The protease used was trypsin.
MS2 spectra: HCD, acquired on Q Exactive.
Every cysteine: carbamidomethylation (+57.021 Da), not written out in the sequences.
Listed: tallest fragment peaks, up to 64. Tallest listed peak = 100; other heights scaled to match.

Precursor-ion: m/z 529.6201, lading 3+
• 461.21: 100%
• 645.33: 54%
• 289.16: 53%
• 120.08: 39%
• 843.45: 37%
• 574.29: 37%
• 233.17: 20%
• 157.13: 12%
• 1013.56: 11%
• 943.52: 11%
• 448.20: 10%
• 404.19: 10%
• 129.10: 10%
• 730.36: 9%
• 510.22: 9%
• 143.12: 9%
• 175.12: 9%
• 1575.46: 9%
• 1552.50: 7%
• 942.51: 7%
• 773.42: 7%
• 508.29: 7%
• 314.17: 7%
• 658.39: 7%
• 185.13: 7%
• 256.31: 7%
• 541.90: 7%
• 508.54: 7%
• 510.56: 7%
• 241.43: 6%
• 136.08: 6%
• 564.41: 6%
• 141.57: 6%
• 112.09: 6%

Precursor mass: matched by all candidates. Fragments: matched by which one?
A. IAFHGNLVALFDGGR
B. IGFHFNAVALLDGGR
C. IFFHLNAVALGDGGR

The answer is C. Totals of matched b and y ions: 4 for A, 3 for B and 9 for C.

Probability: 99%
Peaks accounted for: 175.12 is y1, 289.16 is y3, 404.19 is y4, 461.21 is y5, 574.29 is y6, 645.33 is y7, 843.45 is b7, 942.51 is b8, 1013.56 is b9, 314.17 is y7-H2O(2+), 233.17 is a2, 157.13 is int. AL-CO, 185.13 is int. AL, 112.09 is Imm-R-NH3, 120.08 is Imm-F